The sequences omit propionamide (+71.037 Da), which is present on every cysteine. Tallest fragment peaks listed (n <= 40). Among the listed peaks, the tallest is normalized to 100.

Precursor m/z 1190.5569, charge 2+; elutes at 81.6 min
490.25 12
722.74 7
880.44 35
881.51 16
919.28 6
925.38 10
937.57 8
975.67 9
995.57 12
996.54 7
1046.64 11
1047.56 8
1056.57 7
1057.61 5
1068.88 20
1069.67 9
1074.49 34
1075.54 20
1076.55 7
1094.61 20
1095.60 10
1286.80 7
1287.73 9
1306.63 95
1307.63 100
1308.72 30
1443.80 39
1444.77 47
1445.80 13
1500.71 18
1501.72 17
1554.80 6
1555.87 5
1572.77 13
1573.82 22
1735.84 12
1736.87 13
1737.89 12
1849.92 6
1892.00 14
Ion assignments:
y4 490.25
y7 880.44
y8 995.57
y9 1094.61
y11 1306.63
y12 1443.80
y12(2+) 722.74
y13 1572.77
y14 1735.84
y15(2+) 925.38
y16(2+) 975.67
y17(2+) 1068.88
b7 937.57
b8 1074.49
b10 1286.80
b12 1500.71
y13-H2O 1554.80
b8-H2O 1056.57
a8 1046.64
y7 13C 881.51
y8 13C 996.54
b8-H2O 13C 1057.61
b8 13C 1075.54
y9 13C 1095.60
b12 13C 1501.72
y13-H2O 13C 1555.87
y14 13C 1736.87
Top candidate: IMWTLYEHPDVDFQDLAMR - 99%
PTMs: none
Precursor mass error: -1.5 ppm
Bond coverage: 11 of 18
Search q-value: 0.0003

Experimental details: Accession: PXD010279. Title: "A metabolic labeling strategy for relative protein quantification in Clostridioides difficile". The sample derives from Clostridioides difficile 630. Recorded for this sample: strain: 630Δerm; material: cells; extract: cytosolic protein fraction; medium: brain heart infusion (BHI) complex medium; time: late exponential phase; internal standard: 15N-labelled cells grown on 15N-CDCM. Proteolytic enzyme: trypsin. MS instrument: LTQ Orbitrap Velos | fragmentation: CID. MS2 resolution: low (0.5 m/z tolerance).